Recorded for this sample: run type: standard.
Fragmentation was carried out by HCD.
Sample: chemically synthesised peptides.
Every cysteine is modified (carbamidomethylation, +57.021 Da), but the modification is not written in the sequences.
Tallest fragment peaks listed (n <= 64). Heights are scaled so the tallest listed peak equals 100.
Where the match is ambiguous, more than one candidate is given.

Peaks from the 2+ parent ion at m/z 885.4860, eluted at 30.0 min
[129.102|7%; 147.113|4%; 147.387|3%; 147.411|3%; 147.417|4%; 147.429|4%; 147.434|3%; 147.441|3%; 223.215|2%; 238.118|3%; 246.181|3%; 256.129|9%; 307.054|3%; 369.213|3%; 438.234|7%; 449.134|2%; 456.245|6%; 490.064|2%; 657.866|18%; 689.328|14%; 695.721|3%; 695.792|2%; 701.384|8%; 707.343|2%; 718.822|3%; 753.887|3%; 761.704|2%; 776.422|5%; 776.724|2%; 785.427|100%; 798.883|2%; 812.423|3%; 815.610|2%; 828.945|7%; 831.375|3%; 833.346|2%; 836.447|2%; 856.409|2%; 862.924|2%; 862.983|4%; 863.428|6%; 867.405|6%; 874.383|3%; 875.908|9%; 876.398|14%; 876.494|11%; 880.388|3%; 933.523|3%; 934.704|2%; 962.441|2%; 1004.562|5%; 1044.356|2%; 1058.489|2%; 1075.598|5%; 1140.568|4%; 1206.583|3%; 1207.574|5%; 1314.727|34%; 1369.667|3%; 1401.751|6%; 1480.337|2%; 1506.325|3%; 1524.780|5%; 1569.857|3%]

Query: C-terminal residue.
Lysine, K.

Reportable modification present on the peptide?
Modifications to report: none.

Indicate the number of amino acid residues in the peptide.
Residues: 18.

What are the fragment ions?
y1 +K at 147.113, y2 +V at 246.181, y8 at 933.523, y9 +A at 1004.562, y10 +A at 1075.598, y13 +PAA at 1314.727, y13++ at 657.866, y14 +S at 1401.751, y14++ at 701.384, y16 +PA at 1569.857, y16++ at 785.427, y17++ +S at 828.945, b4 at 369.213, b5 +S at 456.245, b16 at 1524.780, y1-H2O at 129.102, y16-H2O++ at 776.422, b5-H2O at 438.234, b16-H2O++ at 753.887, internal-SPA-H2O at 238.118, internal-SPA at 256.129

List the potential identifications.
LSPASPAAAASETKIEVK (0.99)

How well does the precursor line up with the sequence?
m/z calculated: 885.4858. Resulting error: +0.2 ppm.